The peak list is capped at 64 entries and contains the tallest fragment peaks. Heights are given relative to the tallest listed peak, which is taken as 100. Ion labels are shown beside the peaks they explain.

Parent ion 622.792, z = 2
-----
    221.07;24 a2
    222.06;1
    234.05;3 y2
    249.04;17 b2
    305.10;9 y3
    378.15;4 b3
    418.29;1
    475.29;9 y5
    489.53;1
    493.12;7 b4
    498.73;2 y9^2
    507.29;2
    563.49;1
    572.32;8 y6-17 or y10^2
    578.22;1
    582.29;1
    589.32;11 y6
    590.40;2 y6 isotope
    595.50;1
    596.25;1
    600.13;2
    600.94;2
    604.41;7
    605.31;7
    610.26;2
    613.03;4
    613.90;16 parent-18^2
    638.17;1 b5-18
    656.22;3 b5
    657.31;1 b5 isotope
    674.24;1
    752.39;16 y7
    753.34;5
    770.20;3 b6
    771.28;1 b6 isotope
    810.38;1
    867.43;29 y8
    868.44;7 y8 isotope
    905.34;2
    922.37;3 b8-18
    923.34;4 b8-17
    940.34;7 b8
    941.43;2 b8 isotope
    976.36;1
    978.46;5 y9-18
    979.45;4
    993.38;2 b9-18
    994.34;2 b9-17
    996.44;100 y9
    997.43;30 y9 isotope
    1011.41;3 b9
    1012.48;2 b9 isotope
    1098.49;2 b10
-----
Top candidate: TFEDYNGIASK
Confidence: confident, 99%
Close rivals: n/a
PTMs: none | Molecular formula: C55H81N13O20 | Calculated mass: 1243.5721 Da | Intensity explained: 87% | Bond coverage: 8 of 10 | Order not shown by the fragments: T1-F2, G7-I8

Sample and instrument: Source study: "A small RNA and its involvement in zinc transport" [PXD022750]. Species of origin: Haloferax volcanii. The sample: strain: H66; genotype: wild type; material: cells; extract: cytosolic fraction; medium: Hv-Ca medium with uracil; time: exponential phase (OD650 0.6-0.74). Digest: trypsin. Tandem mass spectra were obtained on LTQ Orbitrap Velos by means of CID fragmentation. Fragment tolerance: 0.5 m/z.